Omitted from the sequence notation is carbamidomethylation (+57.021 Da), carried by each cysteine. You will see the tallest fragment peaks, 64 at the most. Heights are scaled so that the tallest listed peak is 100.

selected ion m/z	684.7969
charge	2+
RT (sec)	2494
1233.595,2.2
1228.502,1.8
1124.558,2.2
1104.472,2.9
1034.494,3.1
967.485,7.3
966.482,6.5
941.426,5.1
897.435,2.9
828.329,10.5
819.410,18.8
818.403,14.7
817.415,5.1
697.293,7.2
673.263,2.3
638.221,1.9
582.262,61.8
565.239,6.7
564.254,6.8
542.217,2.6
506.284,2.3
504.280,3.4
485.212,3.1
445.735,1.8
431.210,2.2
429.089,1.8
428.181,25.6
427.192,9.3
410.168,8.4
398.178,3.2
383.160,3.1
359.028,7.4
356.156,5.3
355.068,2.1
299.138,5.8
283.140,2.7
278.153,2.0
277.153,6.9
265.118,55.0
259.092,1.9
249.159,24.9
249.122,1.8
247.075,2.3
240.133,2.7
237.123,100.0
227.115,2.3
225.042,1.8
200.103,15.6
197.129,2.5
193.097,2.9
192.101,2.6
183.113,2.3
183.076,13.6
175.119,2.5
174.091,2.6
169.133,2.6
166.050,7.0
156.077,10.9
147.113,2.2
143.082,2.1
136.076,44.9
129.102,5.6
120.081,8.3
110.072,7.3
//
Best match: TYYLMDPSGNAH - 0.99
Error: -1.7 ppm | Backbone bonds with an ion: 9 of 11 | Order not fixed by the main ion series: T1-Y2, G9-N10
Fragment matches: a2 = 237.123, y6 = 582.262, b2 = 265.118, imm. Y = 136.076, b3 = 428.181, int. YL-CO = 249.159, y1 = 156.077, y8 = 828.329, int. PSGNA = 427.192, b3-H2O = 410.168, imm. H = 110.072, y7 = 697.293, int. YL = 277.153, y6-H2O = 564.254, y6-NH3 = 565.239, int. PSGN = 356.156, y4 = 398.178, y5 = 485.212, y10 = 1104.472, int. MD = 247.075, y2 = 227.115

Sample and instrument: Species sampled: Homo sapiens. MS2 fragmentation method: HCD.